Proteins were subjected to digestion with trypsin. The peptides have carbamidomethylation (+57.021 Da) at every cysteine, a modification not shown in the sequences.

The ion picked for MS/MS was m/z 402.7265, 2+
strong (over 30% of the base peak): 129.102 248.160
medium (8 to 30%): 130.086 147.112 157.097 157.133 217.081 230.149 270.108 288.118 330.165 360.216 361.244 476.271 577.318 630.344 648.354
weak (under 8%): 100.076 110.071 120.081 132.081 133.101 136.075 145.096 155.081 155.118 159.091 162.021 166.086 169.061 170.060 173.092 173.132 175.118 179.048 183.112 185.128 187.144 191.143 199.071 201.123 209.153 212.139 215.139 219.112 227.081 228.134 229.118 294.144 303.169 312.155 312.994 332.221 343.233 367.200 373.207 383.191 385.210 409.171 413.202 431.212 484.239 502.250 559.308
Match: VGAESTIK
How sure: possible, 55%
Could also be: DLTNLTK (unlikely, 15%); something else (unlikely, 30%)
Observed mass: 803.438 Da
Ions assigned for the first candidate: y1 147.11; y3 361.24; y5 577.32; y6 648.35; b2 157.10; b3 228.13; y1-17 130.09; y3-18 343.23; y5-18 559.31; y6-18 630.34; a2 129.10; int(TI-28) 187.14; int(ES-18) 199.07; int(TI) 215.14; int(ES) 217.08; int(AES-18) 270.11; int(AES) 288.12; int(ESTI) 431.21